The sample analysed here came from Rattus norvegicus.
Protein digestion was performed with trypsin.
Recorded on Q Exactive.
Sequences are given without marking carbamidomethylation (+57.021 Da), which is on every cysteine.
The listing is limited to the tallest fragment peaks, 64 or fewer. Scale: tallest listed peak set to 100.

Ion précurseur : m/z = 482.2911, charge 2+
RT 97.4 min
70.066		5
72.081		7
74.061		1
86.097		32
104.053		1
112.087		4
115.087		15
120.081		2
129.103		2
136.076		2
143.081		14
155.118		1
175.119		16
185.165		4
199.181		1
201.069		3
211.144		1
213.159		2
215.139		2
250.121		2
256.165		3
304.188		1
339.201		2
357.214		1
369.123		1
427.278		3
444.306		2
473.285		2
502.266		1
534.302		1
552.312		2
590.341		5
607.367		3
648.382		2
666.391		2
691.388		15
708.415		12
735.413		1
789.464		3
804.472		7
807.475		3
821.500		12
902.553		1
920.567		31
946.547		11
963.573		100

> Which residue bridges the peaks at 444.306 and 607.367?
Taking the difference yields 163.061, in agreement with tyrosine (Y), residue mass 163.063.

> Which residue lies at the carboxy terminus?
Arginine, written R.

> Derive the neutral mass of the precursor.
The value is 962.568 Da, the product of (m/z − 1.00728) and 2.

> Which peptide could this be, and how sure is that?
VEKYLRR 0.85

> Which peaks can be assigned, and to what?
ion	m/z
y(1)	175.119
y(3)	444.306
y(4)	607.367
y(4)^2+	304.188
b(3)	357.214
b(6)	789.464
y(3)-17	427.278
y(4)-17	590.341
b(3)-18	339.201
b(4)-18	502.266
precursor-18^2+	473.285
precursor	963.573
V immonium	72.081
L/I immonium	86.097
R-17 immonium	112.087
Y immonium	136.076

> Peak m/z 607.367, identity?
The signal at m/z 607.367 corresponds to y(4), namely the last 4 residues (YLRR), charge 1+.

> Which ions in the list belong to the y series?
y1, y3 and y4.

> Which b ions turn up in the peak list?
b3 and b6.

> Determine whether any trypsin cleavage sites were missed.
Missed after K3 and R6; count 2.